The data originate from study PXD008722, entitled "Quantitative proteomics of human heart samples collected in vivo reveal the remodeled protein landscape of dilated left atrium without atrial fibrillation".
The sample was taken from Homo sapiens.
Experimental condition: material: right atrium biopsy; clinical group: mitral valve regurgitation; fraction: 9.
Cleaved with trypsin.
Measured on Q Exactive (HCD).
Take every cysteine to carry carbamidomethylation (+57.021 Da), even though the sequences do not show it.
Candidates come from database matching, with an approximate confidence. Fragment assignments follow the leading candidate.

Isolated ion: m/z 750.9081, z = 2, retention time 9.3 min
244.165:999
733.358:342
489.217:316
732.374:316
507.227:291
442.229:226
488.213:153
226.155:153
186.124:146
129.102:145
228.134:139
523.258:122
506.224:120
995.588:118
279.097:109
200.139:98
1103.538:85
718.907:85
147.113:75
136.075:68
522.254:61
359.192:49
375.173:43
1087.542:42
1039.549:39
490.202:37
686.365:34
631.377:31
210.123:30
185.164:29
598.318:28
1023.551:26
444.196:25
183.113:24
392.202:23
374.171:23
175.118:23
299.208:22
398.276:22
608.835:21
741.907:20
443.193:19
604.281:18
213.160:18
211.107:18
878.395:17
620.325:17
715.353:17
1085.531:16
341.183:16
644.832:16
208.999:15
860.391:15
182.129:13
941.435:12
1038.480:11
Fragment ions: {"y1": 147.113, "y4": 523.258, "y7": 878.395, "y9": 1103.538, "y11++": 644.832, "b2": 213.160, "b4": 398.276, "y1-H2O": 129.102, "y4-NH3": 506.224, "y7-H2O": 860.391, "y9-H2O": 1085.531, "a2": 185.164, "p-H2O++": 741.907}
Possible sequences:
  VLGKPKPEEM(+31.99)NVK, 40%
Precursor neutral mass: 1499.802 Da